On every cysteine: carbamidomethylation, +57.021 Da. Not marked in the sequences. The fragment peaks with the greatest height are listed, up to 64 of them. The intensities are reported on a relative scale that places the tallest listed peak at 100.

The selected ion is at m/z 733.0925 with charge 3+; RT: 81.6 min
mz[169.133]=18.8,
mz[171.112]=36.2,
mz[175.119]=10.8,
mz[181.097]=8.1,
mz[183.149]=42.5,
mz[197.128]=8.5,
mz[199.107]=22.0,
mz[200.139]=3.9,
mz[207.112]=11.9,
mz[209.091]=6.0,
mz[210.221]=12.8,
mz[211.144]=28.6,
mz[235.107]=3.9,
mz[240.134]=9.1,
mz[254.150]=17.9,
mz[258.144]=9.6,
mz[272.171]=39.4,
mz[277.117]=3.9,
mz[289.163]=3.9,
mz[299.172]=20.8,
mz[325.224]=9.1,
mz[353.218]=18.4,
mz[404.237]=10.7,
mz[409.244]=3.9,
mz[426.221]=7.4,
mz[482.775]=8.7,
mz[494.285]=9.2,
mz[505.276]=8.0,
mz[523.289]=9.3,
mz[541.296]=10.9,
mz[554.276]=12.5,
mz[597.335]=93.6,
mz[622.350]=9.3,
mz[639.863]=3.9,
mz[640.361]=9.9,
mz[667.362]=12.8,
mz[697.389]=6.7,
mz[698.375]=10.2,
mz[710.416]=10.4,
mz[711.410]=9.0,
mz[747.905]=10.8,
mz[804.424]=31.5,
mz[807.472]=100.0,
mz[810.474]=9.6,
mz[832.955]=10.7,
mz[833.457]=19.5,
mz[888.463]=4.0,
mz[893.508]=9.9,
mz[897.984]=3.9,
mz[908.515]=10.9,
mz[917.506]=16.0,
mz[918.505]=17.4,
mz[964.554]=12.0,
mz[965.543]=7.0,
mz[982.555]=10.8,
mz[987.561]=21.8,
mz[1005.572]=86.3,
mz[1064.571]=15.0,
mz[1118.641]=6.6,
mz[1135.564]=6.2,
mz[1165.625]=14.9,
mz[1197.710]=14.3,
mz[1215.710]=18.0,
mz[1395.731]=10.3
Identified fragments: 175.119 (y1 +R); 272.171 (y2 +P); 597.335 (y5 +PVE); 299.172 (y5++); 710.416 (y6 +L); 807.472 (y7 +P); 404.237 (y7++); 908.515 (y8 +T); 1005.572 (y9 +P); 1215.710 (y11 +PL); 254.150 (b3 +VGP); 353.218 (b4 +V); 541.296 (b6 +ST); 640.361 (b7 +V); 697.389 (b8 +G); 810.474 (b9 +I); 982.555 (b11 +TA); 987.561 (y9-H2O); 494.285 (y9-H2O++); 1197.710 (y11-H2O); 523.289 (b6-H2O); 622.350 (b7-H2O); 893.508 (b10-H2O); 964.554 (b11-H2O); 325.224 (a4); 169.133 (internal PV-CO); 171.112 (internal GI); 181.097 (internal PT-H2O); 183.149 (internal PL-CO); 197.128 (internal PV); 199.107 (internal PT); 211.144 (internal PL); 240.134 (internal TVG-H2O); 258.144 (internal TVG); 409.244 (internal PLPT)
Best match: VGPVSTVGITAPLPTPLPVEPR [very strong]
Monoisotopic mass: 2196.2518 Da
Intensity explained: 72%
Cleavages seen: 14 of 21
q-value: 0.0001
Species: Homo sapiens
Observed mass: 2196.256 Da
Residues whose order the peaks leave open: V1-P3, S5-T6, T10-A11, P12-L13, P18-E20

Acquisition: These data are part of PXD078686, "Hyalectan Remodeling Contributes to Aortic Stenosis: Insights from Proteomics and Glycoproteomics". Taxon: Homo sapiens. Human aortic valve leaflets from heart transplant donors (controls) and from patients with calcific aortic valve disease, the latter split into noncalcified and calcified regions, were profiled by extracellular matrix proteomics to study hyalectan remodelling. This dataset holds the guanidine hydrochloride (core matrisome) extracts. Sample conditions: material: aortic valve leaflet; extract: 4 M guanidine hydrochloride extract (core matrisome), deglycosylated. The protease here was trypsin. Fragmentation: HCD; instrument: Q Exactive HF.